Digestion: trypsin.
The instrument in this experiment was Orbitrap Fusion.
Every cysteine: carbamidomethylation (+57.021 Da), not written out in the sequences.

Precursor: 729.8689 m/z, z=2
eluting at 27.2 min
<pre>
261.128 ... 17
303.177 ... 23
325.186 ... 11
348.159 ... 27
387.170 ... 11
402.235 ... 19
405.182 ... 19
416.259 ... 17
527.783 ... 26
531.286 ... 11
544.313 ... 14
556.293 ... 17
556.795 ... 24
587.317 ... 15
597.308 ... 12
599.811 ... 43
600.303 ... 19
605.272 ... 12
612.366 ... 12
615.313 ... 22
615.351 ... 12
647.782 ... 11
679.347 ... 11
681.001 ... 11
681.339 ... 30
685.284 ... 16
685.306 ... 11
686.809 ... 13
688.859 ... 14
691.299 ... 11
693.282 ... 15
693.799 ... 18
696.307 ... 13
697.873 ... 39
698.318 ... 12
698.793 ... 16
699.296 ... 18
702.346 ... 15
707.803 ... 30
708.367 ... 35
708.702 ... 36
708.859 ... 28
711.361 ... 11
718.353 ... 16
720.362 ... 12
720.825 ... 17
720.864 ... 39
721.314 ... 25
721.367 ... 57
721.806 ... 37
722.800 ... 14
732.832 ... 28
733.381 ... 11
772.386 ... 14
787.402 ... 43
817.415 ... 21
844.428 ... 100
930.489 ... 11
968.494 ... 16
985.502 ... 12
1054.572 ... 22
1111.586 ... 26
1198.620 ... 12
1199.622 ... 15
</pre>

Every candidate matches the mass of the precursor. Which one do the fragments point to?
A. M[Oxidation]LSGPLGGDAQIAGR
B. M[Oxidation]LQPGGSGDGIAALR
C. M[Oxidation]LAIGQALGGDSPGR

Final answer: A, M[Oxidation]LSGPLGGDAQIAGR. Series b and y, matched ions: 16 for A, 3 for B and 3 for C.

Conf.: 99%
Identified fragments:
| m/z | ion |
|---|---|
| 261.128 | b2 |
| 303.177 | y3 |
| 325.186 | GPLG internal |
| 348.159 | b3 |
| 387.170 | b4-H2O |
| 405.182 | b4 |
| 416.259 | y4 |
| 527.783 | y11++ |
| 544.313 | y5 |
| 556.293 | y12++ |
| 556.795 | y12++ isotope |
| 587.317 | a6 |
| 597.308 | b6-H2O |
| 599.811 | y13++ |
| 615.313 | b6 |
| 615.351 | y6 |
| 697.873 | prec-CH4SO++ |
| 711.361 | b8-H2O |
| 720.864 | prec-H2O++ |
| 721.367 | prec-NH3++ |
| 787.402 | y8 |
| 844.428 | y9 |
| 1054.572 | y11 |
| 1111.586 | y12 |
| 1198.620 | y13 |
| 1199.622 | y13 isotope |